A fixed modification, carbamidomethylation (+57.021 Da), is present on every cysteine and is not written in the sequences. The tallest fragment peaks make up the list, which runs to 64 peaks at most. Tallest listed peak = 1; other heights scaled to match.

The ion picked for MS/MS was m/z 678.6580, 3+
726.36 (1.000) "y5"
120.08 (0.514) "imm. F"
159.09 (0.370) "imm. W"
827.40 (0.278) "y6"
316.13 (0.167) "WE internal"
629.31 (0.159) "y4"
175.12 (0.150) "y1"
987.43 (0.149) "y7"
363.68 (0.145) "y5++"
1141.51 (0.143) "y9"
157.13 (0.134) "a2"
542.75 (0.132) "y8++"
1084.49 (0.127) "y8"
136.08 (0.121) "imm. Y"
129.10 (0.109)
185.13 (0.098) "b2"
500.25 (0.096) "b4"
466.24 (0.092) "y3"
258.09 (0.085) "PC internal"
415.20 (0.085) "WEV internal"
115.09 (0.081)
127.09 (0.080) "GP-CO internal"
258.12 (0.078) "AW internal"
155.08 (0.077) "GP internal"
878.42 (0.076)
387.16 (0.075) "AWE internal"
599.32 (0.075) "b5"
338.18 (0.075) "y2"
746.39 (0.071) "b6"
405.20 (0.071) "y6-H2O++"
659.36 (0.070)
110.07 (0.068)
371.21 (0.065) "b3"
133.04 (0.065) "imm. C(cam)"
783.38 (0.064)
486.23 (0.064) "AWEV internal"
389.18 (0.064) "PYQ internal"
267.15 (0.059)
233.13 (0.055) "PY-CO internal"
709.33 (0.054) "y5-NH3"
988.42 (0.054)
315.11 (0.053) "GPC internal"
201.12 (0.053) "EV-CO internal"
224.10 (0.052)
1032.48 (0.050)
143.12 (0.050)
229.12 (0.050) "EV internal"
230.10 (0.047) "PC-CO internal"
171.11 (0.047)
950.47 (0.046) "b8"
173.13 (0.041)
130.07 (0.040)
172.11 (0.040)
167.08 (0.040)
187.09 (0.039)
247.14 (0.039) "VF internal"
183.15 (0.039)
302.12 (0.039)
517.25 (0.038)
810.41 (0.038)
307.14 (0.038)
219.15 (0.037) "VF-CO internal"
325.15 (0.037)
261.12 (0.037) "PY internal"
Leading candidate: LAWEVFFGPCTPYQYR (high)
Monoisotopic mass: 2032.9506 Da
Precursor error: +0.8 ppm
Share of listed intensity explained: 82%
Backbone bonds with an ion: 14 of 15
Taxon: Mus musculus
Precursor neutral mass: 2032.952 Da
Stretches of unproven order: L1-A2

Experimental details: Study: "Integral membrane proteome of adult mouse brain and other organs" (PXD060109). organism=Mus musculus. Digested with trypsin.